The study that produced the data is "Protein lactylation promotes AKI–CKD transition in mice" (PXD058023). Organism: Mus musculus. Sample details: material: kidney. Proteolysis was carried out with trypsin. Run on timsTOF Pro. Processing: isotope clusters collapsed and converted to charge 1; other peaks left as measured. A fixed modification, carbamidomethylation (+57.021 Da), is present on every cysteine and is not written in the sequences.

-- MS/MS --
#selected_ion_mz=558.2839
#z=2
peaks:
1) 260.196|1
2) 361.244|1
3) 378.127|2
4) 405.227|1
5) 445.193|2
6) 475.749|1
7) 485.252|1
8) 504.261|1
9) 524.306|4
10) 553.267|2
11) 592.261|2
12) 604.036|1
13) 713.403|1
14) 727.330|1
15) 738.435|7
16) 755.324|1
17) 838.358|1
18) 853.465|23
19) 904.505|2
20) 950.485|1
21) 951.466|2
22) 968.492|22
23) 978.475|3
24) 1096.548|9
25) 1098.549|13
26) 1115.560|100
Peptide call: FDDK(+86.04)YTLK [90%]
Modified residues: hydroxyisobutyrylation on K4; Molecular formula: C52H78N10O17; Calculated monoisotopic mass: 1114.5546 Da; Protein: Signal peptidase complex subunit 2 (Spcs2, Q9CYN2); Residues: 166-173; Taxon: Mus musculus; Order not shown by the fragments: L7-K8
Fragment assignments:
260.196  y2
361.244  y3
378.127  b3
445.193  internal DDK(+86.04)
475.749  y7-H2O^2+
524.306  y4
592.261  b4
727.330  a5
738.435  y5
755.324  b5
838.358  b6-H2O
853.465  y6
950.485  y7-H2O
951.466  y7-NH3
968.492  y7
1115.560  parent